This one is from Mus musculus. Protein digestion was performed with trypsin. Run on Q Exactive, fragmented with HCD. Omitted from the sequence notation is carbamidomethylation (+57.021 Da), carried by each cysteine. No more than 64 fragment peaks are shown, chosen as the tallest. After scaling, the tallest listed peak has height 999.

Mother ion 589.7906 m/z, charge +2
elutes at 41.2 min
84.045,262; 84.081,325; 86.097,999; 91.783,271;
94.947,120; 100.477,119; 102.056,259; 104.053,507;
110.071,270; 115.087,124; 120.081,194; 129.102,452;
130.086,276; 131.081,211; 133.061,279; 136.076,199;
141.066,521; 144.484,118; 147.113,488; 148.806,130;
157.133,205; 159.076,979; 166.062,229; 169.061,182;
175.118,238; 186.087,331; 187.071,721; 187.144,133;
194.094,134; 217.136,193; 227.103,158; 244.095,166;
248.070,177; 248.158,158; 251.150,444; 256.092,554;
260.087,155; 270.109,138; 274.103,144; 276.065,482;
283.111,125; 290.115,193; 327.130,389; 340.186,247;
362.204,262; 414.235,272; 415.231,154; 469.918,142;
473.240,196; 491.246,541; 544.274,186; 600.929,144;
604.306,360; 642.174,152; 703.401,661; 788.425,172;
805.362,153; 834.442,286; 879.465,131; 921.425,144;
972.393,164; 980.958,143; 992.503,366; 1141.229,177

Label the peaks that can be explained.
y1 +K = 147.113; y2 +T = 248.158; y3 +N = 362.204; y4 +E = 491.246; y6 +LV = 703.401; y7 +M = 834.442; y9 +SA = 992.503; b2 +GE = 187.071; b3 +S = 274.103; y1-H2O = 129.102; y1-NH3 = 130.086; y4-H2O = 473.240; b2-H2O = 169.061; b3-H2O = 256.092; b4-H2O = 327.130; a2 = 159.076; internal EN = 244.095; internal SAM = 290.115; imm E-H2O = 84.045; imm K-NH3 = 84.081; imm L/I = 86.097; imm E = 102.056; imm M = 104.053

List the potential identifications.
{"GESAMLVENTK": "high, 99%"}

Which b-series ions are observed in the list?
b2 and b3.